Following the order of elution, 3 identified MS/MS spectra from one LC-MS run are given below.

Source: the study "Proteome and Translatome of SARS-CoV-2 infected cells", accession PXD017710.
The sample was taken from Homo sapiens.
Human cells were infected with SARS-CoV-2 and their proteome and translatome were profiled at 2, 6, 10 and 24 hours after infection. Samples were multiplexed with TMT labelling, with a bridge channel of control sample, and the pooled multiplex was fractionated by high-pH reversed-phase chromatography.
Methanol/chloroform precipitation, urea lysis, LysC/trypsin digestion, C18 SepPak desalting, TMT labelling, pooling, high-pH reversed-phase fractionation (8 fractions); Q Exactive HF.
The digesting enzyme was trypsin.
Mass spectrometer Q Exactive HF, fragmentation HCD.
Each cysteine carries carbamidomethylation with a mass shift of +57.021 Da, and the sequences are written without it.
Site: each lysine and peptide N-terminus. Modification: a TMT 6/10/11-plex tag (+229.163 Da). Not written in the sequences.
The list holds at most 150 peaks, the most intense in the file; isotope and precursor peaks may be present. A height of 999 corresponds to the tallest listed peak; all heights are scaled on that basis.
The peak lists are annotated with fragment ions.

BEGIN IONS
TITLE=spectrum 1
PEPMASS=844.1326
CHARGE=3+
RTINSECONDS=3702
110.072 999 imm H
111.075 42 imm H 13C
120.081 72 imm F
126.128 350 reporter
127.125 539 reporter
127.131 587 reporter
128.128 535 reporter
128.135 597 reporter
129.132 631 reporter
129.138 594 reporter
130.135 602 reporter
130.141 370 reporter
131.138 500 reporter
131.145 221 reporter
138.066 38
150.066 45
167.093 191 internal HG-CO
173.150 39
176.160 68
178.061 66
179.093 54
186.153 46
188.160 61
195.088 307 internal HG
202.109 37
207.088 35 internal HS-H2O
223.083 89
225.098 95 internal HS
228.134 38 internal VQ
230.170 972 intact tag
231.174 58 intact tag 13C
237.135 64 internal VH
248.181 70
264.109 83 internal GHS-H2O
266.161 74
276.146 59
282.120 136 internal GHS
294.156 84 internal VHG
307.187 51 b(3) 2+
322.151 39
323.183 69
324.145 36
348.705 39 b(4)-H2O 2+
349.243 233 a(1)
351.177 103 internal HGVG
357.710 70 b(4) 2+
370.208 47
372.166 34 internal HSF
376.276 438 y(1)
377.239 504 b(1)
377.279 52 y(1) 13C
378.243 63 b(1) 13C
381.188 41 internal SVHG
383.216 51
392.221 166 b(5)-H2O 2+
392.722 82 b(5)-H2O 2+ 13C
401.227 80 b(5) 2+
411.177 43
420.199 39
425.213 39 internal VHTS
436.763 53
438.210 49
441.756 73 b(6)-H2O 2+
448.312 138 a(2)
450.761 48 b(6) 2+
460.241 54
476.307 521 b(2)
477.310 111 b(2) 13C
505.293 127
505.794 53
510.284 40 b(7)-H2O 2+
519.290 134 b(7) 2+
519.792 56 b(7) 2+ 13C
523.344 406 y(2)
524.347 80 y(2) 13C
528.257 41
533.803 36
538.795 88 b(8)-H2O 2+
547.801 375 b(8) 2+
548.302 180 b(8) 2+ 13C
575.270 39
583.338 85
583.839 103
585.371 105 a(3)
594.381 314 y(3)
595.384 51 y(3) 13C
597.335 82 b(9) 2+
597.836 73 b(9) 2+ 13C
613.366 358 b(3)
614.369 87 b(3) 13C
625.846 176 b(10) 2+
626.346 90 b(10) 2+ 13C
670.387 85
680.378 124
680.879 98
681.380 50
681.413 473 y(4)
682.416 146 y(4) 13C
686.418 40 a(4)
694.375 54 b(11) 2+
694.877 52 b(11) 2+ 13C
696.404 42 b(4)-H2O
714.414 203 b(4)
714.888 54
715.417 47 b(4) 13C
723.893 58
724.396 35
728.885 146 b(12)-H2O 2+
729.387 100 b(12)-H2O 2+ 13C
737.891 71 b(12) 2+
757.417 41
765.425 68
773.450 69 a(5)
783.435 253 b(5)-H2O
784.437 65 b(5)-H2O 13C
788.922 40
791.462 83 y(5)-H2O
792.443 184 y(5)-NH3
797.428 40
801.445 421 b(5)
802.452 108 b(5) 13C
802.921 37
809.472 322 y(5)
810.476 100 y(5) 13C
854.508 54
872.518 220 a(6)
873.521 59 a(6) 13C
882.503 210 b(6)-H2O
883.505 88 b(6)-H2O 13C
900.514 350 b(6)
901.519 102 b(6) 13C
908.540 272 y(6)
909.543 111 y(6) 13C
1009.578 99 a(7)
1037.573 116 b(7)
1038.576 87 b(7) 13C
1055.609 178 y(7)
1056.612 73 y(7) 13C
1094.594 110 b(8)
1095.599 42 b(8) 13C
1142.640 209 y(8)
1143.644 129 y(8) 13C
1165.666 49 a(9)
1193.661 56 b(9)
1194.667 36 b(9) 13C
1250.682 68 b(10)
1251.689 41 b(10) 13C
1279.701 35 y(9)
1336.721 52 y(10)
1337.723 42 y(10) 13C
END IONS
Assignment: FVHTSVHGVGHSFVQSAFK with an M+1 precursor
P(correct): 99%
Other contenders: none

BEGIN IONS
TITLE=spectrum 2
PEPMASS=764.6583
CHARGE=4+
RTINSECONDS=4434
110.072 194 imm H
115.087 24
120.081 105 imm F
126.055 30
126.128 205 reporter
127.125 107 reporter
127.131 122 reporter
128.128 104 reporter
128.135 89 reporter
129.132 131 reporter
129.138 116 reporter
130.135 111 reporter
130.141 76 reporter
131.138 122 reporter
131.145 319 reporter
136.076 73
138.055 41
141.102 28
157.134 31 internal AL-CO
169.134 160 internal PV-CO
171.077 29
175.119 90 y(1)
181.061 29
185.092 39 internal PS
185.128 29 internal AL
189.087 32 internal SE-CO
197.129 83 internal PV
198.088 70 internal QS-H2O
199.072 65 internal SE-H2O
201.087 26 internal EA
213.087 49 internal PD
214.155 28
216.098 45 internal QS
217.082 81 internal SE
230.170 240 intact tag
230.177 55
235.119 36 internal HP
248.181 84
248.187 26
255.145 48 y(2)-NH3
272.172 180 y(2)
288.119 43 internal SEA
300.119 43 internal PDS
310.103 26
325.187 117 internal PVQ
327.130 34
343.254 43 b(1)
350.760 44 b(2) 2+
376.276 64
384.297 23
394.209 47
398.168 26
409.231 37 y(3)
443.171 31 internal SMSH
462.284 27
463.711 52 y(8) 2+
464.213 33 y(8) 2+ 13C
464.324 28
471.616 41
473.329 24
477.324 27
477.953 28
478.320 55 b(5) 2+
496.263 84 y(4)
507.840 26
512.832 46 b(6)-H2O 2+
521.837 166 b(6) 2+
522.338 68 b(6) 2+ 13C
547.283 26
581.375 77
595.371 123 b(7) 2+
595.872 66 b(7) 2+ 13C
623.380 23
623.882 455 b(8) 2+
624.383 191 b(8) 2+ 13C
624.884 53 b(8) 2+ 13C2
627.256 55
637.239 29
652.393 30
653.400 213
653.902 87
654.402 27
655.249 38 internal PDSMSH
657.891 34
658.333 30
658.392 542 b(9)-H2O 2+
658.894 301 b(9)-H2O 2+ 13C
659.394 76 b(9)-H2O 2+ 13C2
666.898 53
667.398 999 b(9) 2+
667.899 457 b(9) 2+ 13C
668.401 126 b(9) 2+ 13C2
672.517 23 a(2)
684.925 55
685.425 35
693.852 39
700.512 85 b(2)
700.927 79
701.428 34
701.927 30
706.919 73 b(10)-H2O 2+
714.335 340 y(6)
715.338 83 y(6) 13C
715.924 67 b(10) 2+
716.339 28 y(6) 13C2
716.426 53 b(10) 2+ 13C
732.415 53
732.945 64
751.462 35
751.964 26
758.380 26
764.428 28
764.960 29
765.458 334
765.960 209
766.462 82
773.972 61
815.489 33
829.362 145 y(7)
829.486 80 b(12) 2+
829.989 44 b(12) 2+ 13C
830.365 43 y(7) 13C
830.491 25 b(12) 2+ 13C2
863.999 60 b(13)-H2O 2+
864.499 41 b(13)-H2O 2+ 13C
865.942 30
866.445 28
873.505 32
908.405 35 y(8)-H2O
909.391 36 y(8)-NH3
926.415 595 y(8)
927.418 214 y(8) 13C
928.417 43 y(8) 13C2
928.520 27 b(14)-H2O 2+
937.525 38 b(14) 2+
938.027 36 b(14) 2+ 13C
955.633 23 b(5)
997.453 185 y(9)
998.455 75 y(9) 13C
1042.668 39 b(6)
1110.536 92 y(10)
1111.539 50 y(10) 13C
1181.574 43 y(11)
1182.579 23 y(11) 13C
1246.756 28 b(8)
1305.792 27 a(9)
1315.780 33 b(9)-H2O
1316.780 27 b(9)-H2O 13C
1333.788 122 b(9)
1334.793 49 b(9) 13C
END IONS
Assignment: LKPSASFGSPVQSEALAPDSMSHPR with an M+1 precursor
P(correct): 99%
Other contenders: none

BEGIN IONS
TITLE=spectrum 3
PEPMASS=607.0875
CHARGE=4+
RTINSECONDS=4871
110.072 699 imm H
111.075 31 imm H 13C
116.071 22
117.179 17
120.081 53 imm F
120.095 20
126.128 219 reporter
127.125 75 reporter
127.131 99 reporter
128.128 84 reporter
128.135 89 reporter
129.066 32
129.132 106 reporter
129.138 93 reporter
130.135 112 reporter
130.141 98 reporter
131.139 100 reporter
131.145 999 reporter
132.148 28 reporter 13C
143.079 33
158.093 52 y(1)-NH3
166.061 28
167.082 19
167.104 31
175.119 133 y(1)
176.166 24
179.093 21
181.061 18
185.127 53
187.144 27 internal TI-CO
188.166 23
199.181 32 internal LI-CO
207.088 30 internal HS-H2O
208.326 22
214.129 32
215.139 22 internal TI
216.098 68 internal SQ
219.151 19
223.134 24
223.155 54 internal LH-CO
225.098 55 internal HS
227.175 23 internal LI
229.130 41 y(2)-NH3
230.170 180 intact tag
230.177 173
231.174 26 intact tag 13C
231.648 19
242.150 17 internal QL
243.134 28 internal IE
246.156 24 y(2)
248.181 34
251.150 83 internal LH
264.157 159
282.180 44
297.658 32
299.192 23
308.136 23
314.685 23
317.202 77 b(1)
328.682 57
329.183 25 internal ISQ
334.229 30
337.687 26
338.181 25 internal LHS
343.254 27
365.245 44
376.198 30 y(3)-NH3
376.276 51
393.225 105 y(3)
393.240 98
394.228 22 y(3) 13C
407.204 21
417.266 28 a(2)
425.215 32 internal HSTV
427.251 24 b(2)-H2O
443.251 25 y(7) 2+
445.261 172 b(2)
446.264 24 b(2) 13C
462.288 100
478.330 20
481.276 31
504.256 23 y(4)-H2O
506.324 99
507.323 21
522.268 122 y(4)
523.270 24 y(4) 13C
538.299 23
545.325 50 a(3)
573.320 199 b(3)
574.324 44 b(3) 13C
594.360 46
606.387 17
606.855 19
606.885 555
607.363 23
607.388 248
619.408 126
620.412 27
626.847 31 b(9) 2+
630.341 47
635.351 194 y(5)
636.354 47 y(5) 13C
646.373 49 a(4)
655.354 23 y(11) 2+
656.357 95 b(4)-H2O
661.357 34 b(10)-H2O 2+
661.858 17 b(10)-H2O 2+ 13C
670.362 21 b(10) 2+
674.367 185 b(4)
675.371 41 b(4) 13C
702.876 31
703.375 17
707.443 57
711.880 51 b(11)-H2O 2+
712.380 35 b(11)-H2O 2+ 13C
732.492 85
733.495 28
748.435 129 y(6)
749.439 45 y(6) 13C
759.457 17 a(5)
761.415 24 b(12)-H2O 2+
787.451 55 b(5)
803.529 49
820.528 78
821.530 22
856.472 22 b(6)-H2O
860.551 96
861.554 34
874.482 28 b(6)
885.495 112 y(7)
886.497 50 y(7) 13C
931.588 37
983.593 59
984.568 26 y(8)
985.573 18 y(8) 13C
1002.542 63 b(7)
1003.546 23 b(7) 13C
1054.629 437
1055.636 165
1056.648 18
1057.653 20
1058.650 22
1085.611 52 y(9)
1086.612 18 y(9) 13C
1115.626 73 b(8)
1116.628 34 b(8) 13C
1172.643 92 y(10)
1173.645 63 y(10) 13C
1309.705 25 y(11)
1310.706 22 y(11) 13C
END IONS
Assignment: SQQTISQLHSTVHLIEFAR with an M+1 precursor
P(correct): 99%
Other contenders: none